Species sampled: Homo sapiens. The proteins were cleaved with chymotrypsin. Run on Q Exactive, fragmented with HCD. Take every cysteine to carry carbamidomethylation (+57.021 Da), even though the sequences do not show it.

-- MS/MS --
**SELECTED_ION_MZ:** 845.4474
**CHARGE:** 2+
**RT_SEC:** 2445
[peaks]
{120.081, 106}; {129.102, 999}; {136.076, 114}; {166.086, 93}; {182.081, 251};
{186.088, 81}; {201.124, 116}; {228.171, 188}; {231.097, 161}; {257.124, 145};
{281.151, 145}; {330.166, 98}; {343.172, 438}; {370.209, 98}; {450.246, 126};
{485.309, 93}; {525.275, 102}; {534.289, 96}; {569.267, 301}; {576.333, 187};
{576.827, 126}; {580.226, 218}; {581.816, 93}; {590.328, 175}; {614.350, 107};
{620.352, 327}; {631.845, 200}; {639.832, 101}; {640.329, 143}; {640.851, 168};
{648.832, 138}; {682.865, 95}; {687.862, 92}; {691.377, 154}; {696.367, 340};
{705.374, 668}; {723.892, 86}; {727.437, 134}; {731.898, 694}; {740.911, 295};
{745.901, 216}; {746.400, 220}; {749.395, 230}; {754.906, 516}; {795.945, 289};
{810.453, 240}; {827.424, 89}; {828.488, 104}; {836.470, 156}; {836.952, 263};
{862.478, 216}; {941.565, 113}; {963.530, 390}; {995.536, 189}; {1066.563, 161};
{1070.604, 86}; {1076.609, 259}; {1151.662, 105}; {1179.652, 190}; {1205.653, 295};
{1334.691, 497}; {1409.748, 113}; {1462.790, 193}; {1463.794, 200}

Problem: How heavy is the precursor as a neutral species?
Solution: Result 1688.880 Da; calc: (m/z − 1.00728) × 2.

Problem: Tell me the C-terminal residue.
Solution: Tyrosine (Y)

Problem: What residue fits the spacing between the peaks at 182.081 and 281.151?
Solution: The interval measures 99.070 and matches valine (V), residue mass 99.068.

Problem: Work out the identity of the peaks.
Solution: [(136.076, "immonium Y"), (182.081, "y1"), (257.124, "int. GQA"), (281.151, "y2"), (330.166, "int. TEV"), (343.172, "b3"), (370.209, "int. LGQA"), (525.275, "b10-NH3++"), (569.267, "b5"), (581.816, "b11-NH3++"), (590.328, "b11++"), (631.845, "b12-H2O++"), (640.851, "b12++"), (696.367, "b13-H2O++"), (705.374, "b13++"), (745.901, "b14-H2O++"), (746.400, "b14-NH3++"), (754.906, "b14++"), (810.453, "b7"), (995.536, "b9"), (1066.563, "b10"), (1151.662, "a11"), (1179.652, "b11"), (1409.748, "b13")]

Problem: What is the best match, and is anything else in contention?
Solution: RGEPEKLGQALTEVY
Certainty: 99%

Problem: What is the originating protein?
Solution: Vigilin (HDLBP, Q00341), residues 344 to 358.

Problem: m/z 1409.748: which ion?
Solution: The ion b13 gives the peak at m/z 1409.748; it corresponds to the first 13 residues (RGEPEKLGQALTE), charge 1+.